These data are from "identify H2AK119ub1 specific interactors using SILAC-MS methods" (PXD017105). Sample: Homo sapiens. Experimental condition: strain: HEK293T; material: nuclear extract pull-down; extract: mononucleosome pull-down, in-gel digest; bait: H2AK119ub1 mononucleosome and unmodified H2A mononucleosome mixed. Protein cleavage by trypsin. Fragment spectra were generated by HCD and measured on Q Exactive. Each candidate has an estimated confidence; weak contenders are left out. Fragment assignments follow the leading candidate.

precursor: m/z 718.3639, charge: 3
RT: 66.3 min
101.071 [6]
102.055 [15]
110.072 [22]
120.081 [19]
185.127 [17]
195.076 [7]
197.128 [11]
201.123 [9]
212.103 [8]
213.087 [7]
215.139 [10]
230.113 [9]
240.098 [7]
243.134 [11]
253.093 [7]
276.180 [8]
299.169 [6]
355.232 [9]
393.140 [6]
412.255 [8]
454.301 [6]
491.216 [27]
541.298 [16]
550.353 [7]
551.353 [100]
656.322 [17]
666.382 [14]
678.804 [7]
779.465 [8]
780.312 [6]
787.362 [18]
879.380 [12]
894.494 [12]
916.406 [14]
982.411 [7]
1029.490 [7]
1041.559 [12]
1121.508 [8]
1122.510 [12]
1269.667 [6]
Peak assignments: 185.127 -> y1 +R(+10.01), 355.232 -> y3 +VA, 454.301 -> y4 +V, 551.353 -> y5 +P, 276.180 -> y5(2+), 666.382 -> y6 +D, 779.465 -> y7 +I, 894.494 -> y8 +D, 1041.559 -> y9 +F, 1269.667 -> y11 +DL, 240.098 -> b2-18, 982.411 -> b9-17, 491.216 -> b9-18(2+), 678.804 -> b12-18(2+), 101.071 -> a1, 230.113 -> a2, 197.128 -> int PV, 201.123 -> int SL, 213.087 -> int DP, 215.139 -> int LT, 253.093 -> int HD, 102.055 -> immonium E, 110.072 -> immonium H, 120.081 -> immonium F
Best hit: QETSLTSHDLFDIDPVVAR(+10.01)
Match probability: 0.98
Close rivals: none found
PTMs: a heavy SILAC label on R19
Cleavages seen: 9 of 18
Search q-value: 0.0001
Source protein: E3 ubiquitin-protein ligase TRIP12 (TRIP12, Q14669)
Position in protein: 1729-1747
Taxon: Homo sapiens